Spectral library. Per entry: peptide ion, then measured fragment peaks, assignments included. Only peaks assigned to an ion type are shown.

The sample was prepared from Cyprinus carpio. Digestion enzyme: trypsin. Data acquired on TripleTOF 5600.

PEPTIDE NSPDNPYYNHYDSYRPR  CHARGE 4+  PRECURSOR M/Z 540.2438
110.071(198) H immonium,
136.074(300) Y immonium,
174.089(391) a2,
202.082(193) b2,
261.121(150) int(PY),
327.134(297) int(YY),
489.970(198) y15++++,
547.269(343) y8++,
678.366(330) y5,
685.814(999) y10++,
767.348(450) y11++,
807.355(396) y12-NH3++,
815.875(889) y12++,
872.894(552) y13++,
939.418(218) y7-NH3,
1075.514(96) y8-H2O,
1630.747(598) y12
Chance of being right: 90%

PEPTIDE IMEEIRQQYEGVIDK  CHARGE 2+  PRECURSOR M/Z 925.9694
102.055(54) E immonium,
129.104(191) y1-H2O,
130.085(54) y1-NH3,
147.115(248) y1,
245.128(81) b2,
262.142(415) y2,
375.224(388) y3,
503.217(134) b4,
531.313(257) y5,
660.355(137) y6,
689.337(84) b11++,
772.400(194) b6,
900.453(272) b7,
1028.516(191) b8,
1079.538(84) y9,
1191.593(188) b9,
1235.642(81) y10,
1349.649(194) a11,
1377.636(556) b11,
1448.723(811) a12,
1476.717(999) b12,
1477.792(134) y12,
1589.754(249) y13-NH3,
1606.831(81) y13,
1704.823(583) b14
Chance of being right: 99%

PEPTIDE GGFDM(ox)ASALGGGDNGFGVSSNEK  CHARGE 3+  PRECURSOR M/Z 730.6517
120.082(281) F immonium,
258.149(139) y2-H2O,
262.120(142) b3,
274.116(91) y5-NH3++,
276.158(91) y2,
334.105(94) int(DM(ox)A),
390.192(165) y3,
477.237(210) y4,
547.242(139) y5-NH3,
564.264(906) y5,
663.334(259) y6,
664.238(135) b7-H2O,
702.332(137) y7-H2O,
720.347(999) y7,
753.289(141) b8,
866.366(166) b9,
867.427(421) y8,
906.422(91) y9-H2O,
924.434(360) y9,
1038.497(142) y10,
1306.548(138) y14-H2O,
1324.565(91) y14
Chance of being right: 99%